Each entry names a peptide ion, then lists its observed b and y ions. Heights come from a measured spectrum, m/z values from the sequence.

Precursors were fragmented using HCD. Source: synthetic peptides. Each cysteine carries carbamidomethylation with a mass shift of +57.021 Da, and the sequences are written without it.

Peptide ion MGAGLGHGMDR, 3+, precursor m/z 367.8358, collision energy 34
175.119/9614 = y1
189.069/1301 = b2
290.146/512 = y2
308.137/4595 = y5 2+
336.648/2281 = y6 2+
393.190/661 = y7 2+
421.186/1084 = y3
421.701/872 = y8 2+
430.212/128 = b5
457.219/529 = y9 2+
478.208/10000 = y4
485.730/155 = y10 2+
615.267/2732 = y5
672.288/7720 = y6
785.372/720 = y7
842.394/1680 = y8

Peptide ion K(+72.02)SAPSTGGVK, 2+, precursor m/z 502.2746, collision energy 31
147.113/2072 = y1
246.181/190 = y2
288.155/3474 = b2
303.203/305 = y3
323.182/664 = y7 2+
351.177/67 = b7 2+
358.701/250 = y8 2+
359.193/4248 = b3
360.224/814 = y4
429.222/298 = b9 2+
456.245/66 = b4
461.272/507 = y5
543.277/58 = b5
548.304/551 = y6
644.325/169 = b6
645.357/10000 = y7
716.394/8081 = y8
758.368/187 = b8
803.426/6553 = y9
857.436/93 = b9

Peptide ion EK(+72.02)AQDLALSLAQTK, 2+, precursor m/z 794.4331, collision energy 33
147.113/10000 = y1
248.160/3647 = y2
330.166/3738 = b2
376.219/1270 = y3
447.256/1906 = y4
471.251/4058 = b8 2+
644.289/1068 = b5
647.372/3513 = y6
760.456/3003 = y7
831.493/3738 = y8
1059.604/3994 = y10
1141.610/1803 = b10
1258.700/2625 = y12